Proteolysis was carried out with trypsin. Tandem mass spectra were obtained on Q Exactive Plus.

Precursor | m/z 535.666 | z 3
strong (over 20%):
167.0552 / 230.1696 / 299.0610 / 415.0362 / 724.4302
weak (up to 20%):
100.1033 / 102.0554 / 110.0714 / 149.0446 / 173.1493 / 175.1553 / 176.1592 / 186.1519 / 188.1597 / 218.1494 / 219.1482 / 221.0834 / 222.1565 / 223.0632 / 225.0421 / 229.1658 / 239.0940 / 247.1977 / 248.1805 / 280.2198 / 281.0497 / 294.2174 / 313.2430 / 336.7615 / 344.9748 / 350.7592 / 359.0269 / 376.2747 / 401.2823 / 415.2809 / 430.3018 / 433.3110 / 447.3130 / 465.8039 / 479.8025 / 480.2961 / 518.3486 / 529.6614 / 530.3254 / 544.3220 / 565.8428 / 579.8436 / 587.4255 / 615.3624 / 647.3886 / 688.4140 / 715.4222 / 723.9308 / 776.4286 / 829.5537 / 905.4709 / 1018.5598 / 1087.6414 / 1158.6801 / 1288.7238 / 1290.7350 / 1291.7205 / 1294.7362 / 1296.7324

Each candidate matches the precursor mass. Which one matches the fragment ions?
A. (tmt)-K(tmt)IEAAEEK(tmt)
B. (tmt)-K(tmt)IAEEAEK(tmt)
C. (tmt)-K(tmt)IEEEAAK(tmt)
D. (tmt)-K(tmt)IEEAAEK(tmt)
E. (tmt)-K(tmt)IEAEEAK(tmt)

Chosen: C ((tmt)-K(tmt)IEEEAAK(tmt)). Number of matched b and y ions: 10 for A, 7 for B, 18 for C, 12 for D and 13 for E.

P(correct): 99%
Identified fragments:
102.0554  imm E
230.1696  cleaved tag
294.2174  b1++
350.7592  b2++
376.2747  y1
415.2809  b3++
447.3130  y2
479.8025  b4++
518.3486  y3
529.6614  p-H2O+++
544.3220  b5++
579.8436  b6++
587.4255  b1
615.3624  b7++
647.3886  y4
776.4286  y5
829.5537  b3
905.4709  y6
1018.5598  y7
1087.6414  b5
1158.6801  b6